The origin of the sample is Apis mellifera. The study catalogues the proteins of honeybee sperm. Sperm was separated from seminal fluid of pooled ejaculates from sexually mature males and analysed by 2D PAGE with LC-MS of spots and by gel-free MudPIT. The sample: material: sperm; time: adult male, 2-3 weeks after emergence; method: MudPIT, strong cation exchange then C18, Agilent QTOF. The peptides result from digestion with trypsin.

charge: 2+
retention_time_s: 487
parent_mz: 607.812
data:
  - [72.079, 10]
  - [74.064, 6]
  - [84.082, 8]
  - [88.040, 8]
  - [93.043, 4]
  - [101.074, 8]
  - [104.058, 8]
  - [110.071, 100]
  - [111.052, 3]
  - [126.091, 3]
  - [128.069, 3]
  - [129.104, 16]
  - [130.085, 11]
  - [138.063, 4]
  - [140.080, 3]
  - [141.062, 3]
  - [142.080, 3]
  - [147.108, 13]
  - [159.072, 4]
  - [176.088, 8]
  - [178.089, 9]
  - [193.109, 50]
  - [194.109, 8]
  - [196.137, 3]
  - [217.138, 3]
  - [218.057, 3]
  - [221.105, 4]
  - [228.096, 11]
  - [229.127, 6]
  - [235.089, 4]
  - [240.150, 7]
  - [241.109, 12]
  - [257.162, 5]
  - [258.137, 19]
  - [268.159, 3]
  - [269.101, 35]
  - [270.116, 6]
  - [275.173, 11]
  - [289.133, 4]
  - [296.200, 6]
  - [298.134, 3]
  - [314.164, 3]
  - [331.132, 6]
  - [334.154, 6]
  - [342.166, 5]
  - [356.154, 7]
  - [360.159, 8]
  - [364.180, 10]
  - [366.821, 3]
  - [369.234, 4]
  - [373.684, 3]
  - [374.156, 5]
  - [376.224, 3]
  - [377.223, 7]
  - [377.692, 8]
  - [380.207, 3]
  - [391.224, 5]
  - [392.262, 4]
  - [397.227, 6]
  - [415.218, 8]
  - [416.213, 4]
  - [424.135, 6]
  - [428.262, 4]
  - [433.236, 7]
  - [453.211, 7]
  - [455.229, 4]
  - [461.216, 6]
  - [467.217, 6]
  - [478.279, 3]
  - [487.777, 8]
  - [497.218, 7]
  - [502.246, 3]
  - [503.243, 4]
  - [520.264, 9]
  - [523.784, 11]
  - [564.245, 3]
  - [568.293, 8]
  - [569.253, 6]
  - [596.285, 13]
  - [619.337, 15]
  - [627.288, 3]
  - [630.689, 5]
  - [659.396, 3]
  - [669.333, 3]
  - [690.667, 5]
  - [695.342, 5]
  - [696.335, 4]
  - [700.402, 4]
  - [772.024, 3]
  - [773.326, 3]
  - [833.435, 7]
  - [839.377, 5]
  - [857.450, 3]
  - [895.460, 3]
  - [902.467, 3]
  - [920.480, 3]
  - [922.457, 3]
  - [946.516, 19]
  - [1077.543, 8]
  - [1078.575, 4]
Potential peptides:
- HMLDVVSGTQK, firm, 99%
Mods: none
Molecular formula: C51H87N15O17S
Calculated mass: 1213.6125 Da
Backbone bonds with an ion: 10 of 10
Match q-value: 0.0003
Precursor neutral mass: 1213.609 Da
Residues whose order the peaks leave open: none
What each peak is:
imm. V	72.079
imm. K-NH3	84.082
imm. D	88.040
imm. H	110.071
y1-H2O	129.104
y1-NH3	130.085
int. GT-H2O	141.062
y1	147.108
int. GT	159.072
a2	241.109
y2-H2O	257.162
y2-NH3	258.137
b2	269.101
y2	275.173
int. DVV	314.164
int. MLD	360.159
b3-H2O	364.180
y3	376.224
y4-H2O	415.218
y4-NH3	416.213
y4	433.236
b4	497.218
y5-H2O	502.246
y5-NH3	503.243
y5	520.264
a5	568.293
b5	596.285
y6	619.337
b6	695.342
b6+i	696.335
y7-H2O	700.402
y8	833.435
b8	839.377
b9-H2O	922.457
y9	946.516
y10	1077.543